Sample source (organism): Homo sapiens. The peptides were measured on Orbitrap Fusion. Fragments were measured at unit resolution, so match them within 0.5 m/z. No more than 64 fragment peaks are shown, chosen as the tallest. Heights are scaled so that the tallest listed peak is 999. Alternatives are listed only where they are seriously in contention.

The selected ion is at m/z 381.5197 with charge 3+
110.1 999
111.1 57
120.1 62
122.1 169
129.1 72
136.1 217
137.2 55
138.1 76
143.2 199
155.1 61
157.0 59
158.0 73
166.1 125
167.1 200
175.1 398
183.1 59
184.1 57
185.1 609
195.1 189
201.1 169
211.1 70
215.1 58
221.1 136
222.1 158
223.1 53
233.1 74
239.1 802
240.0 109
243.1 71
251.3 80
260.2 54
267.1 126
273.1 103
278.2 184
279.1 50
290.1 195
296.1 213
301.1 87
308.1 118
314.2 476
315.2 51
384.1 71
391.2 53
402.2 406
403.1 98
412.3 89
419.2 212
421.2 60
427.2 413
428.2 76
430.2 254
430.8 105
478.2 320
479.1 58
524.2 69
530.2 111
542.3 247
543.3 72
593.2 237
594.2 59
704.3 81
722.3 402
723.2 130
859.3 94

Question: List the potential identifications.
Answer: THYQADIER(+10) - almost certain

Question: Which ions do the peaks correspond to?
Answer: 110.1 immonium H, 120.1 b2(2+), 136.1 immonium Y, 167.1 y1-H2O, 185.1 y1, 211.1 a2, 221.1 b2-H2O, 239.1 b2, 296.1 y2-H2O, 301.1 b5(2+), 314.2 y2, 384.1 b3-H2O, 402.2 b3, 403.1 b3 M+1, 427.2 y3, 428.2 y3 M+1, 524.2 y4-H2O, 530.2 b4, 542.3 y4, 543.3 y4 M+1

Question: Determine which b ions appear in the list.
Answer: b2, b3, b4 and b5.

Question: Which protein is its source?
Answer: Fatty acid CoA ligase Acsl3 (ACSL3, O95573), residues 707 to 715.

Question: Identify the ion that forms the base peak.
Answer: The signal at m/z 110.1 corresponds to immonium H, namely the immonium ion of histidine.

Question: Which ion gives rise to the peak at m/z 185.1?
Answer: The peak at m/z 185.1 comes from y1, that is, the last residue (R), charge 1+.